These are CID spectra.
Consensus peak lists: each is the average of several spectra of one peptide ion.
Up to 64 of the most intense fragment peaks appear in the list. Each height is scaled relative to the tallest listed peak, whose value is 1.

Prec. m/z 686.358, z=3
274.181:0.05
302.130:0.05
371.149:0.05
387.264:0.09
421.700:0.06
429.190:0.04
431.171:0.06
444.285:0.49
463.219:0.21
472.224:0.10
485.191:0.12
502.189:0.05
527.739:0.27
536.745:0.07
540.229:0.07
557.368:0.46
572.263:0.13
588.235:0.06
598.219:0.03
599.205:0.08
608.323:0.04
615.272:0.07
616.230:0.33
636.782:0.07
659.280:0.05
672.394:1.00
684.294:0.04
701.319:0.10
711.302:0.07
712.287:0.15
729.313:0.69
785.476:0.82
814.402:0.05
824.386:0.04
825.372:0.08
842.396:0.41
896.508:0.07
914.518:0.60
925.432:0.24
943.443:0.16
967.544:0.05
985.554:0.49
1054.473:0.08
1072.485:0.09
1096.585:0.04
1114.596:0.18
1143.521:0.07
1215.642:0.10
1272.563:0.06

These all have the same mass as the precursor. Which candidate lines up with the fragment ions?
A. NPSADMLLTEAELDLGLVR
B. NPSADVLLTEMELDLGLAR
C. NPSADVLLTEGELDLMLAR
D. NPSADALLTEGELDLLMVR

Option A. b and y ions matched in the spectrum: 19 for A, 1 for B, 1 for C and 2 for D.

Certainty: confident
Fragment annotation:
274.181  y2
302.130  int. TEA
371.149  int. PSAD
387.264  y3
429.190  int. AELD
431.171  int. TEAE
444.285  y4
485.191  b5
502.189  int. PSADM
557.368  y5
588.235  a6
598.219  b6-H2O
599.205  b6-NH3
608.323  y11++
615.272  int. PSADML
616.230  b6
672.394  y6
701.319  a7
711.302  b7-H2O
712.287  b7-NH3
729.313  b7
785.476  y7
814.402  a8
824.386  b8-H2O
825.372  b8-NH3
842.396  b8
896.508  y8-H2O
914.518  y8
925.432  b9-H2O
943.443  b9
967.544  y9-H2O
985.554  y9
1054.473  b10-H2O
1072.485  b10
1096.585  y10-H2O
1114.596  y10
1143.521  b11
1215.642  y11
1272.563  b12